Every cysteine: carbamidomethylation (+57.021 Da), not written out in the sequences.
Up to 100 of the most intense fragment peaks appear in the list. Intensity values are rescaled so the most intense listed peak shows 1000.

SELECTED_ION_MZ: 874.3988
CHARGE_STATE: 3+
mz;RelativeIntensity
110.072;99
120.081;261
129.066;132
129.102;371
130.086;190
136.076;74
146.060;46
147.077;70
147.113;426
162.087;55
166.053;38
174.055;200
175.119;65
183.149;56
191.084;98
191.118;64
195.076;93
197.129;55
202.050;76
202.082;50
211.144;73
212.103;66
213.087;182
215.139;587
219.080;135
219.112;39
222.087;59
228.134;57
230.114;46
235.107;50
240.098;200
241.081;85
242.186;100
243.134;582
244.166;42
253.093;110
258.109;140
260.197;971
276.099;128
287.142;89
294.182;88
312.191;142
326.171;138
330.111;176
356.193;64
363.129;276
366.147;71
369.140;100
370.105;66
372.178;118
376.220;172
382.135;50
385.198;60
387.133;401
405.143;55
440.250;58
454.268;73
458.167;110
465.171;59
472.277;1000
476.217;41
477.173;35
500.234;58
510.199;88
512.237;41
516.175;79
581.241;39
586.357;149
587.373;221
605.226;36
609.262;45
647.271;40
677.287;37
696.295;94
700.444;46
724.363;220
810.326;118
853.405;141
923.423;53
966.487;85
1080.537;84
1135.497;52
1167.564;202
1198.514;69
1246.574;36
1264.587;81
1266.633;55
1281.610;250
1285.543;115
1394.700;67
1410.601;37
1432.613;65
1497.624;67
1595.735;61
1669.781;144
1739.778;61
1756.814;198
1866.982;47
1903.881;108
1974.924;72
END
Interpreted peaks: 147.113 -> y(1) +K; 260.197 -> y(2) +L; 472.277 -> y(4) +PD; 724.363 -> y(6) +HD; 853.405 -> y(7) +E; 966.487 -> y(8) +L; 1080.537 -> y(9) +N; 1167.564 -> y(10) +S; 1281.610 -> y(11) +N; 1394.700 -> y(12) +I; 1669.781 -> y(14) +GW(diox); 1756.814 -> y(15) +S; 1903.881 -> y(16) +F; 1974.924 -> y(17) +A; 243.134 -> b(2) +LE; 372.178 -> b(3) +E; 500.234 -> b(4) +Q; 647.271 -> b(5) +M(ox); 129.102 -> y(1)-H2O; 130.086 -> y(1)-NH3; 242.186 -> y(2)-H2O; 454.268 -> y(4)-H2O; 1264.587 -> y(11)-NH3; 1595.735 -> y(13)-NH3; 1739.778 -> y(15)-NH3; 215.139 -> a(2); 191.084 -> M(ox)A-CO internal; 191.118 -> AF-CO internal; 202.082 -> NS internal; 213.087 -> DP internal; 219.080 -> M(ox)A internal; 219.112 -> AF internal; 228.134 -> IN internal; 230.114 -> EQ-CO internal; 235.107 -> FS internal; 240.098 -> EQ-H2O internal; 253.093 -> HD internal; 258.109 -> EQ internal; 276.099 -> QM(ox) internal; 326.171 -> PDL internal; 363.129 -> SGW(diox) internal; 366.147 -> M(ox)AF internal; 382.135 -> EHD internal; 387.133 -> EQM(ox)-H2O internal; 405.143 -> EQM(ox) internal; 465.171 -> HDPD internal; 476.217 -> SGW(diox)I internal; 510.199 -> FSGW(diox) internal; 110.072 -> immonium H; 120.081 -> immonium F
Top candidate: LEEQM(ox)AFSGW(diox)INSNLEHDPDLK
Posterior probability: 90%
PTMs: oxidation on M5 and dioxidation on W10
Formula: C113H169N29O41S
Cleavages seen: 17 of 21
Order taken from the database: L1-E2, G9-W10, H17-D18, P19-D20

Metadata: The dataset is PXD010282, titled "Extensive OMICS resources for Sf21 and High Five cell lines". Species in the dataset: Spodoptera frugiperda and Trichoplusia ni. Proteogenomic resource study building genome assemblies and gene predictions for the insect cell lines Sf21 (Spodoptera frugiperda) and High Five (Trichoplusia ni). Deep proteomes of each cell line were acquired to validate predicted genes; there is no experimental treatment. Experimental condition: strain: Sf21; material: cells; extract: tryptic peptides, high pH reversed-phase prefractionated; method: MaxQuant Andromeda peak list, HCD FTMS. The proteins were cleaved with trypsin. Where isotope peaks gave a fragment's charge, it was converted to its singly charged m/z.